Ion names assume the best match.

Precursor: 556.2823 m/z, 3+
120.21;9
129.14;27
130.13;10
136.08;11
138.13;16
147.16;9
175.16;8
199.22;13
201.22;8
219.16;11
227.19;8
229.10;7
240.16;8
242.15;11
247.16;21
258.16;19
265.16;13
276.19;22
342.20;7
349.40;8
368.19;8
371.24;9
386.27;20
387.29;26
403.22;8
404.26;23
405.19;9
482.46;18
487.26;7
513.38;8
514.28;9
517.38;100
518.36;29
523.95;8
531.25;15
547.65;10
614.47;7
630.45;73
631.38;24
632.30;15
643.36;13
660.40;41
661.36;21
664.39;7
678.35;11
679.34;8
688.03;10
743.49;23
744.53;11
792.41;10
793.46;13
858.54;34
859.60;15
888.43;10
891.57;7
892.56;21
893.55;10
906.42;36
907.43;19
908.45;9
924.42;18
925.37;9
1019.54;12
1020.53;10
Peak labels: y(1) +K (147.16), y(2) +E (276.19), y(3) +Q (404.26), y(4) +L (517.38), y(5) +L (630.45), y(6) +L (743.49), y(7) +D (858.54), y(12)(3+) (513.38), b(5) (678.35), b(7) +MD (924.42), y(1)-H2O (129.14), y(2)-H2O (258.16), y(3)-H2O (386.27), b(3)-H2O (403.22), b(4)-H2O (531.25), b(5)-H2O (660.40), b(7)-H2O (906.42), a(2) (265.16), Imm-Y (136.08), y(4) isotope (518.36), y(5) isotope (631.38), y(6) isotope (744.53), y(7) isotope (859.60), b(7)-H2O isotope (907.43), b(7) isotope (925.37)
Proposed peptide: EYKQEMDLLLQEK (prob. 99%)
Molecular formula: C73H119N17O25S; Calculated mass: 1665.8284 Da; Intensity explained: 59%; Bonds covered: 9 of 12; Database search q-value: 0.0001; Protein's organism: Homo sapiens; Observed mass: 1665.825 Da; Residues whose order the peaks leave open: Y2-E5

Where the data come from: Protease: trypsin. Run on Orbitrap Fusion, fragmented with HCD. Fragment masses are of low resolution, good to about 0.5 m/z.